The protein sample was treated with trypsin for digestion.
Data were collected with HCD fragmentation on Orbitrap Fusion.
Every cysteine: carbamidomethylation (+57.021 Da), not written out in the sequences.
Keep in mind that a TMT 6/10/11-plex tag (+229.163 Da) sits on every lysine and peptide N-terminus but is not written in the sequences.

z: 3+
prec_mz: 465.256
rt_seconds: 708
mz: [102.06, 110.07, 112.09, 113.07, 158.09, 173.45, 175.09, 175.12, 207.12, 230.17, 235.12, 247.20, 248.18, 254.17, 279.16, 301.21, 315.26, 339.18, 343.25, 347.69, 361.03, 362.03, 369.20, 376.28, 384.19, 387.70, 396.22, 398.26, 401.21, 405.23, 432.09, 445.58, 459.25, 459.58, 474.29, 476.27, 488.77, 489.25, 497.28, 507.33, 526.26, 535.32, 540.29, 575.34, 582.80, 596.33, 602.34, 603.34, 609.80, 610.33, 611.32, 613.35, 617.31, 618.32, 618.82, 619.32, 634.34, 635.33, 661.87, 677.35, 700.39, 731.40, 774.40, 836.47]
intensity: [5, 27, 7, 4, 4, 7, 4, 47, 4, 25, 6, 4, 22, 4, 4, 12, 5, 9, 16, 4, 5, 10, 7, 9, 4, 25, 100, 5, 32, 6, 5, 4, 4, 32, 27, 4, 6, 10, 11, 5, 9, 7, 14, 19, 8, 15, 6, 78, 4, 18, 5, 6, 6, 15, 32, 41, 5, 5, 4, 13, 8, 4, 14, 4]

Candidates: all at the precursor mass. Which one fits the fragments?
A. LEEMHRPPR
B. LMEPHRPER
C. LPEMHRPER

The peptide is LMEPHRPER (B).

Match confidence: 99%
Fragment ions:
| m/z | ion |
|---|---|
| 102.06 | imm(E) |
| 110.07 | imm(H) |
| 112.09 | imm(R-17) |
| 158.09 | y1-17 |
| 175.12 | y1 |
| 207.12 | internal PH-28 |
| 230.17 | intact tag |
| 235.12 | internal PH |
| 279.16 | y4^2 |
| 315.26 | a1 |
| 339.18 | y5-17^2 |
| 343.25 | b1 |
| 347.69 | y5^2 |
| 384.19 | y3-17 |
| 387.70 | y6-17^2 |
| 396.22 | y6^2 |
| 401.21 | y3 |
| 459.25 | p-18^3 |
| 459.58 | p-17^3 |
| 474.29 | b2 |
| 488.77 | b6-17^2 |
| 497.28 | b6^2 |
| 526.26 | y8^2 |
| 540.29 | y4-17 |
| 575.34 | a3 |
| 603.34 | b3 |
| 610.33 | b8^2 |
| 617.31 | internal PHRPE |
| 677.35 | y5-17 |
| 700.39 | b4 |
| 774.40 | y6-17 |